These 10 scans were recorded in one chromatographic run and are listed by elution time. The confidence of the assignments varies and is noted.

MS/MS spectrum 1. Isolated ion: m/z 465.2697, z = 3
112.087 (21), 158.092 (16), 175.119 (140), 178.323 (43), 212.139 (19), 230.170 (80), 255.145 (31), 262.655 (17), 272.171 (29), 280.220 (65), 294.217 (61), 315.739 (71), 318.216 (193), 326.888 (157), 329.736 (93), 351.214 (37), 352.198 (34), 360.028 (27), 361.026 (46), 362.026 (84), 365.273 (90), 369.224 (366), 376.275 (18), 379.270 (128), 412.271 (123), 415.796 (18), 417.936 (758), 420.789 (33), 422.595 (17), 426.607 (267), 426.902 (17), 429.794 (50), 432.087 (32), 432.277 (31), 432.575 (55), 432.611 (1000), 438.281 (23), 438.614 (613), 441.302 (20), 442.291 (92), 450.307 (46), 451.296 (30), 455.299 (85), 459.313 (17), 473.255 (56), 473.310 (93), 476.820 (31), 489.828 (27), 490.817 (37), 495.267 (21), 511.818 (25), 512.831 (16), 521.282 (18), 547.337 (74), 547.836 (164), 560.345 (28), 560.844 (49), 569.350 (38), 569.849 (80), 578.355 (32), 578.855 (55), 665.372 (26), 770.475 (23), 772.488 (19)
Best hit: (tmt)-K(tmt)AVTS(ph)PPR, probability 85%; (tmt)-K(tmt)AVT(ph)SPPR, probability 10%
The fragments leave the site open.
Modifications: a TMT 6/10/11-plex tag on the N-terminus, a TMT 6/10/11-plex tag on K1 and phosphorylation on S5; Precursor mass error: -1.7 ppm; Cleavages seen: 7 of 7
Labelled peaks for the leading candidate: y1 +R 175.119, y2 +P 272.171, y3 +P 369.224, b1^2 +(tmt)-K(tmt) 294.217, b2^2 +A 329.736, b3^2 +V 379.270, b4^2 +T 429.794, y1-NH3 158.092, y2-NH3 255.145, y3-H2O 351.214, y3-NH3 352.198, b4-H2O^2 420.789, b6-H3PO4^2 512.831, parent-H3PO4^3 432.611, R-NH3 immonium 112.087, tag ion 230.170

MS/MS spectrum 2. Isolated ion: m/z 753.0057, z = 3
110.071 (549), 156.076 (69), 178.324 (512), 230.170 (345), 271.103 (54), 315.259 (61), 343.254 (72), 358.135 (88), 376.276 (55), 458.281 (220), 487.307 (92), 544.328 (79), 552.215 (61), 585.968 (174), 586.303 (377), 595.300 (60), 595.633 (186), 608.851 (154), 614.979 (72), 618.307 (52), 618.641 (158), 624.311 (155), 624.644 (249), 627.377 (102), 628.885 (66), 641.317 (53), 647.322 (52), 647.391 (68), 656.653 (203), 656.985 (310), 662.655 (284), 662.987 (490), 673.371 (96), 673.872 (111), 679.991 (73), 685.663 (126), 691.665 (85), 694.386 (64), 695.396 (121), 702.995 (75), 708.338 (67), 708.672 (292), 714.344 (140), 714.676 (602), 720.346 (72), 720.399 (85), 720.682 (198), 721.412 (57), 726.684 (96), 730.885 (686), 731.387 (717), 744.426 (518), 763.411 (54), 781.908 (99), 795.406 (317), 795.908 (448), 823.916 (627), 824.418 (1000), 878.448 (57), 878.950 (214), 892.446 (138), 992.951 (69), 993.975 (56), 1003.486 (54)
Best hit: (tmt)-IDASK(tmt)NEEDEGHSNS(ph)S, probability 70%; (tmt)-IDASK(tmt)NEEDEGHS(ph)NSS, probability 30%
The fragments leave the site open.
Labelled peaks for the leading candidate: b1 +(tmt)-I 343.254, b2 +D 458.281, b5^2 +ASK(tmt) 487.307, b6^2 +N 544.328, b7^2 +E 608.851, b8^2 +E 673.371, b9^2 +D 730.885, b10^2 +E 795.406, b11^2 +G 823.916, b12^2 +H 892.446, a1 315.259, parent-H3PO4^3 720.346, H immonium 110.071, tag ion 230.170, b8^2+i 673.872, b9^2+i 731.387, b10^2+i 795.908, b11^2+i 824.418

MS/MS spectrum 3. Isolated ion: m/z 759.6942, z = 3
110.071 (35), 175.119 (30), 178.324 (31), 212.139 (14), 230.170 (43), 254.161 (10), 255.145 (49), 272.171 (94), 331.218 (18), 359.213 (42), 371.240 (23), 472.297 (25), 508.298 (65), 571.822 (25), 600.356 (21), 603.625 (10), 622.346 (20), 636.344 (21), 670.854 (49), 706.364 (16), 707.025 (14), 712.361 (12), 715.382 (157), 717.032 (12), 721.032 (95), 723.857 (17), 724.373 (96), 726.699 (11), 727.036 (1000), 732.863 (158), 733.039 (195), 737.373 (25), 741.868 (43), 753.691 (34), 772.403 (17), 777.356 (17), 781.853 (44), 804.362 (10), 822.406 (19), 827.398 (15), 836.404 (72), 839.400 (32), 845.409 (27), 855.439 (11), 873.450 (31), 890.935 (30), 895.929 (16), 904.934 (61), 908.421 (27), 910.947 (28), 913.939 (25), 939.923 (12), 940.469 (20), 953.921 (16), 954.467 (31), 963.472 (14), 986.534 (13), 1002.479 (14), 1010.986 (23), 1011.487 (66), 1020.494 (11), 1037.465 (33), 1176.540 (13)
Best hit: (tmt)-EIQN(deam)GT(ph)LRESDSEHVPR, probability 90%
Modifications: a TMT 6/10/11-plex tag on the N-terminus, deamidation on N4 and phosphorylation on T6; Precursor mass error: -1.3 ppm; Cleavages seen: 11 of 16
Labelled peaks: y1 +R 175.119, y2 +P 272.171, y3 +V 371.240, y4 +H 508.298, y6 +SE 724.373, y7 +D 839.400, y13^2 781.853, b1 +(tmt)-E 359.213, b2 +I 472.297, b3 +Q 600.356, b4 +N(deam) 715.382, b5 +G 772.403, b11^2 777.356, b14^2 +SEH 953.921, y2-H2O 254.161, y2-NH3 255.145, y6-H2O 706.364, y8-H2O 908.421, y9-H2O 1037.465, y13-H3PO4^2 732.863, y16-H3PO4^2 910.947, b6-H3PO4 855.439, b10-H3PO4^2 670.854, b13-H3PO4^2 836.404, b14-H3PO4^2 904.934, b15-H3PO4^2 954.467, a1 331.218, parent-H3PO4^3 727.036, parent-H2O^3 753.691, H immonium 110.071, tag ion 230.170

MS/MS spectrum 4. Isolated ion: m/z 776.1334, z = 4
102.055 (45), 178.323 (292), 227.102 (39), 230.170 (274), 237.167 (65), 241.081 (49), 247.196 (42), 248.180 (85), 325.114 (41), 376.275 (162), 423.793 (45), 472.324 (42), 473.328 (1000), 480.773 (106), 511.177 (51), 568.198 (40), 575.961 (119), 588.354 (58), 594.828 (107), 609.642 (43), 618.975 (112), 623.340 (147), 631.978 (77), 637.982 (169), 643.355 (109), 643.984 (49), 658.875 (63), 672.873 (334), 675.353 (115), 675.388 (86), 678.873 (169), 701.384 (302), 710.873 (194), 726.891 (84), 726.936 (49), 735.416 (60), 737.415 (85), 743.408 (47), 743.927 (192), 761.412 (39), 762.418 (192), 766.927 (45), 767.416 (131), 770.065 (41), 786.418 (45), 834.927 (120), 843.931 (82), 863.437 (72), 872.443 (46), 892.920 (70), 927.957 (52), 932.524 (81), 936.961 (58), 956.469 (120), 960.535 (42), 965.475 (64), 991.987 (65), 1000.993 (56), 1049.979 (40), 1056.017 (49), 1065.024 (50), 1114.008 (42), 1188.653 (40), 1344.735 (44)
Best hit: (tmt)-Q(deam)K(tmt)EDVEGVGT(ph)SDGEGAAGLSSDPK(tmt), probability 90%
Modifications: a TMT 6/10/11-plex tag on the N-terminus, deamidation on Q1, a TMT 6/10/11-plex tag on K2, phosphorylation on T10 and a TMT 6/10/11-plex tag on K24; Precursor mass error: -0.4 ppm; Cleavages seen: 14 of 23
Labelled peaks: y1 +K(tmt) 376.275, y2 +P 473.328, y2^2 237.167, y3 +D 588.354, y4 +S 675.388, y5 +S 762.418, y7 +GL 932.524, b4 960.535, b4^2 480.773, b6 +VE 1188.653, b6^2 594.828, b7^2 +G 623.340, b8 +V 1344.735, b8^2 672.873, b9^2 +G 701.384, b12^2 +T(ph)SD 892.920, b16^2 1049.979, b18^2 +AG 1114.008, b11-H3PO4^2 786.418, b12-H3PO4^2 843.931, b13-H3PO4^2 872.443, b14-H3PO4^2 936.961, b15-H3PO4^2 965.475, b16-H3PO4^2 1000.993, b18-H3PO4^2 1065.024, E immonium 102.055, tag ion 230.170

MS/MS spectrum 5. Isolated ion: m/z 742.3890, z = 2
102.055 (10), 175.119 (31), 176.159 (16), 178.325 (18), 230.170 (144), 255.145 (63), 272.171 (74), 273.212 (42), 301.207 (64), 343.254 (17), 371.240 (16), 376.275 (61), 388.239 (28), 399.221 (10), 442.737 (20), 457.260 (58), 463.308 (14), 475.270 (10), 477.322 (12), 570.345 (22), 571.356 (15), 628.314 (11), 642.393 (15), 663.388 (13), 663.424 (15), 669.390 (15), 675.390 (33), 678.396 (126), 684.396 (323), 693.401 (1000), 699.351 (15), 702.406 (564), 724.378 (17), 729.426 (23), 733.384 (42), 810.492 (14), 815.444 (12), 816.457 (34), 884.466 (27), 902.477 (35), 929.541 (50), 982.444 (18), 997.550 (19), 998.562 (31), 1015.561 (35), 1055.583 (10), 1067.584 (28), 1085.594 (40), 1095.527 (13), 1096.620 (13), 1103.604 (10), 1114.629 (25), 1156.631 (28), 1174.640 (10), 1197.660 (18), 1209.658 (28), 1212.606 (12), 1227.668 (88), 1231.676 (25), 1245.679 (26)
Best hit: (tmt)-ASS(ph)LSSASLVPR, probability 98%
Modifications: a TMT 6/10/11-plex tag on the N-terminus and phosphorylation on S3; Precursor mass error: -0.8 ppm; Cleavages seen: 10 of 11
Labelled peaks: y1 +R 175.119, y2 +P 272.171, y3 +V 371.240, y5 +SL 571.356, y6 +A 642.393, y7 +S 729.426, y8 +S 816.457, y9 +L 929.541, b1 +(tmt)-A 301.207, b2 +S 388.239, b10 1212.606, y2-NH3 255.145, y10-H3PO4 998.562, y11-H3PO4 1085.594, b3-H3PO4 457.260, b4-H3PO4 570.345, b7-H3PO4 815.444, b8-H3PO4 902.477, b8-H2O 982.444, b9-H3PO4 1015.561, b9-H2O 1095.527, b10-H3PO4 1114.629, a1 273.212, parent-H3PO4^2 693.401, parent-H2O^2 733.384, tag ion 230.170

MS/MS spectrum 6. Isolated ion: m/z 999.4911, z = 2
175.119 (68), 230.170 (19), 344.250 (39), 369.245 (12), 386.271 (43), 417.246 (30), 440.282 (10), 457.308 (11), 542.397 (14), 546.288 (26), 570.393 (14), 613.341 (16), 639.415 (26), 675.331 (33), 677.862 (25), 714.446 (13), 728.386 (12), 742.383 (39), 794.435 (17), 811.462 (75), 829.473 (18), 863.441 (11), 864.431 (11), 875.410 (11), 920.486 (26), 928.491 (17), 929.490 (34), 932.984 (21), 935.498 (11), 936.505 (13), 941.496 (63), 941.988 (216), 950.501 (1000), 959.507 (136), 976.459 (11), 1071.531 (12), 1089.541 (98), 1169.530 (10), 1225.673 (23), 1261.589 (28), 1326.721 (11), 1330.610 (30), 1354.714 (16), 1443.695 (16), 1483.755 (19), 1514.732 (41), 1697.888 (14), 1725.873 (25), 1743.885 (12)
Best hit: (tmt)-RAIS(ph)GDLTAEEELER, probability 99%
Modifications: a TMT 6/10/11-plex tag on the N-terminus and phosphorylation on S4; Precursor mass error: +0.3 ppm; Cleavages seen: 11 of 14
Labelled peaks: y1 +R 175.119, y3 +LE 417.246, y4 +E 546.288, y5 +E 675.331, y7 +AE 875.410, y8 +T 976.459, y9 +L 1089.541, y11 +GD 1261.589, b1 +(tmt)-R 386.271, b2 +A 457.308, b3 +I 570.393, y9-H2O 1071.531, y12-H3PO4 1330.610, y13-H3PO4 1443.695, y14-H3PO4 1514.732, b2-NH3 440.282, b4-H3PO4 639.415, b6-H3PO4 811.462, b10-H3PO4 1225.673, b10-H3PO4^2 613.341, b11-H3PO4 1354.714, b11-H3PO4^2 677.862, b12-H3PO4 1483.755, b12-H3PO4^2 742.383, b14-H3PO4 1725.873, b14-H3PO4^2 863.441, a3 542.397, parent-H3PO4^2 950.501, tag ion 230.170

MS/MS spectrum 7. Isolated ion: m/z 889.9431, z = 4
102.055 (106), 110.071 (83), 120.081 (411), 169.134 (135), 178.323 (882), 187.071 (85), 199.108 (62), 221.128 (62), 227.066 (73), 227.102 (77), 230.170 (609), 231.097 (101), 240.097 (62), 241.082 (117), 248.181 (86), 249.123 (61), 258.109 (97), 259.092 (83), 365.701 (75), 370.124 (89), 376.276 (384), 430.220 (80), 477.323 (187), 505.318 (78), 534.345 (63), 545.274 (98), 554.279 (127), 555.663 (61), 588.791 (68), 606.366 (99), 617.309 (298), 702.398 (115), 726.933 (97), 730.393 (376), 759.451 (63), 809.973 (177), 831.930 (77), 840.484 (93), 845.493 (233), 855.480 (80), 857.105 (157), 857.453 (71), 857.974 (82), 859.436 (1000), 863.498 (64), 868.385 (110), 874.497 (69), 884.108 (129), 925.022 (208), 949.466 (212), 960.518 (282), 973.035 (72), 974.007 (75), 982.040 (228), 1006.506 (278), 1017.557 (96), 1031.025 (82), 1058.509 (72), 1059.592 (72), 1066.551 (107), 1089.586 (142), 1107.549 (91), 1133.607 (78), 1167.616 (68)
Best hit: (tmt)-SENGLEFTSSGSANTETTK(tmt)VN(deam)GS(ph)LETK(tmt), probability 90%
Modifications: a TMT 6/10/11-plex tag on the N-terminus, a TMT 6/10/11-plex tag on K19, deamidation on N21, phosphorylation on S23 and a TMT 6/10/11-plex tag on K27; Precursor mass error: -0.1 ppm; Cleavages seen: 11 of 26
Labelled peaks: y1 +K(tmt) 376.276, y2 +T 477.323, y3 +E 606.366, y13^2 974.007, y14^2 +N 1031.025, y15^2 +A 1066.551, b4 617.309, b5 +L 730.393, b6 +E 859.436, b7 +F 1006.506, b8 +T 1107.549, y6-H3PO4 845.493, y7-H3PO4 960.518, y8-H3PO4 1059.592, y10-H3PO4^2 759.451, y11-H3PO4^2 809.973, y12-H3PO4^2 874.497, y13-H3PO4^2 925.022, y14-H3PO4^2 982.040, y15-H3PO4^2 1017.557, y17-H3PO4^2 1089.586, a5 702.398, internal FT-CO 221.128, internal TE 231.097, internal FT 249.123, E immonium 102.055, F immonium 120.081, tag ion 230.170

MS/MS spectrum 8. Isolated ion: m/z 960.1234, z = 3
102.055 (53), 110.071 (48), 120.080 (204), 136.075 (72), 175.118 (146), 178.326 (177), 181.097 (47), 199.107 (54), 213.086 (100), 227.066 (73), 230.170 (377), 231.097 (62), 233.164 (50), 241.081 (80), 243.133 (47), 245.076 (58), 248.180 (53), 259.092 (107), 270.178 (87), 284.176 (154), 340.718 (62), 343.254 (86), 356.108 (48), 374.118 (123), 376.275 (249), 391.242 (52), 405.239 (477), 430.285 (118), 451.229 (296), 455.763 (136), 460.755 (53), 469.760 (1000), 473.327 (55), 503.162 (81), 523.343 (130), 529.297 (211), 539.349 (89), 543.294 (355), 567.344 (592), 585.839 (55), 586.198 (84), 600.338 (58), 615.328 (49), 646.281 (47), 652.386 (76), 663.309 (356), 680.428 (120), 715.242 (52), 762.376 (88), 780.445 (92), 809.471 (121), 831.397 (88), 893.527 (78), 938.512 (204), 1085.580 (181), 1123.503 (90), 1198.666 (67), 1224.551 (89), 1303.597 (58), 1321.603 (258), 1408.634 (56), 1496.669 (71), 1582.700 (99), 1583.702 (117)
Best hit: (tmt)-LSHIEEFISSS(ph)PTYESVPDFQ(deam)R, probability 90%
Modifications: a TMT 6/10/11-plex tag on the N-terminus, phosphorylation on S11 and deamidation on Q21; Precursor mass error: +5.9 ppm; Cleavages seen: 12 of 21
Labelled peaks: y1 +R 175.118, y3 +FQ(deam) 451.229, y5 +PD 663.309, y6 +V 762.376, b1 +(tmt)-L 343.254, b2 +S 430.285, b3 +H 567.344, b3^2 284.176, b4 +I 680.428, b4^2 340.718, b5 +E 809.471, b5^2 405.239, b6 +E 938.512, b6^2 469.760, b7 +F 1085.580, b7^2 543.294, b8 +I 1198.666, y5-NH3 646.281, y7-H2O 831.397, y9-H2O 1123.503, y10-H2O 1224.551, y11-H2O 1321.603, y12-H3PO4 1408.634, y14-H3PO4 1582.700, b6-H2O^2 460.755, a3 539.349, internal PT-H2O 181.097, internal PT 199.107, internal PD 213.086, internal EE-CO 231.097, internal EE-H2O 241.081, internal IE 243.133, internal EE 259.092, E immonium 102.055, H immonium 110.071, F immonium 120.080, Y immonium 136.075, tag ion 230.170, y14-H3PO4+i 1583.702

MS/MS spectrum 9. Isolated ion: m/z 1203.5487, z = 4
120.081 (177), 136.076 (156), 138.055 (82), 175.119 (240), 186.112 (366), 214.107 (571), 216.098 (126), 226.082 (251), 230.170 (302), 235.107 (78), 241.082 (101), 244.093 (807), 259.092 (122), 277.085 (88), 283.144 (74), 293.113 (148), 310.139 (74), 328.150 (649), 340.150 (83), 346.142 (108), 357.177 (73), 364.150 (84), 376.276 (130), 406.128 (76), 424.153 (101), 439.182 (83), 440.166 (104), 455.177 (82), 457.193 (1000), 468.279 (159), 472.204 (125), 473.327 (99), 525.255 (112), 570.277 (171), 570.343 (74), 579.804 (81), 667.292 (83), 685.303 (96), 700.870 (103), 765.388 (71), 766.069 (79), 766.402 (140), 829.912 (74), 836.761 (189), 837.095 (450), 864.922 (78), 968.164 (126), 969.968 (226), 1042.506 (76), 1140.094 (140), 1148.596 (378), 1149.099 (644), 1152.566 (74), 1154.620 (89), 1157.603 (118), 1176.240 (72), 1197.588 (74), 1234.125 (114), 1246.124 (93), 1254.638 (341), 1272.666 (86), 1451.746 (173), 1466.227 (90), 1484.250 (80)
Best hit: (tmt)-NEIDFYEAFM(ox)EEPMTIPDK(tmt)PNS(ph)EEEIVSFVEEHRR, probability 50%; (tmt)-NEIDFY(ph)EAFM(ox)EEPMTIPDK(tmt)PNSEEEIVSFVEEHRR, probability 5%
The fragments leave the site open.
Labelled peaks for the leading candidate: y1 +R 175.119, y3 +HR 468.279, y9^2 579.804, y11^2 +EI 700.870, y12^2 +E 765.388, y13^2 +E 829.912, y17^2 1197.588, y8-NH3 1042.506, y16-H3PO4^2 969.968, y17-H3PO4^2 1148.596, F immonium 120.081, Y immonium 136.076, tag ion 230.170, y17-H3PO4^2+i 1149.099

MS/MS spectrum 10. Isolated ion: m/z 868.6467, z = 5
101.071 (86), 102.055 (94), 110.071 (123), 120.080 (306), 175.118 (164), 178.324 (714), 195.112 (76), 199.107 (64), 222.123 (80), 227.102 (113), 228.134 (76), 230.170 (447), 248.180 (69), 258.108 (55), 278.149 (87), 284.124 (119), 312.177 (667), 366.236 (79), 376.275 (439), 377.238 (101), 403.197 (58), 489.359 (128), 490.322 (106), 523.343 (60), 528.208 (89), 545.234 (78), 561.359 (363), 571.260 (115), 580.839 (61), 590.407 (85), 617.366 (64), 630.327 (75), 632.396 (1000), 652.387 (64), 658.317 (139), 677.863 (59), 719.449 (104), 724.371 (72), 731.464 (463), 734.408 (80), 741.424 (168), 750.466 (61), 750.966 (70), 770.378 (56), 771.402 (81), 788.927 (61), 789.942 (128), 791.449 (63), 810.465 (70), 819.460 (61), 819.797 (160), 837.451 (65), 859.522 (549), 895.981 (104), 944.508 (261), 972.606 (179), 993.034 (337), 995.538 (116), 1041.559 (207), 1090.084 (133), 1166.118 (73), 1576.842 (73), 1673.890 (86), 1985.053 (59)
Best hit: (tmt)-FLAAVQLPEGFNLLC(mmts)ST(ph)PPPPPDTGPEK(tmt)LPSLDHR as its M+1 isotope, probability 65%; (tmt)-FLAAVQLPEGFNLLC(mmts)S(ph)TPPPPPDTGPEK(tmt)LPSLDHR as its M+1 isotope, probability 30%
The fragments leave the site open.
Labelled peaks for the leading candidate: y1 +R 175.118, y2 +H 312.177, y6 724.371, y7 +L 837.451, y12^2 789.942, y14^2 +PD 895.981, y15^2 +P 944.508, y16 +P 1985.053, y16^2 993.034, y17^2 +P 1041.559, y18^2 +P 1090.084, b1 +(tmt)-F 377.238, b2 +L 490.322, b3 +A 561.359, b4 +A 632.396, b5 +V 731.464, b6 +Q 859.522, b7 +L 972.606, internal PP 195.112, internal PE-CO 199.107, internal PE 227.102, internal VQ 228.134, internal PEG 284.124, internal PEGFN 545.234, internal PEGFNL 658.317, Q immonium 101.071, E immonium 102.055, H immonium 110.071, F immonium 120.080, tag ion 230.170

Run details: Source organism: Mus musculus. Sample conditions: strain: C57BL/6J; material: quadriceps muscle; extract: TiO2 phosphopeptide enrichment (acetyl-lysine flow-through); sex: female; mixed groups: young, aged, aged + Corylin, pooled reference. Enzyme: trypsin. MS used: Orbitrap Fusion Lumos.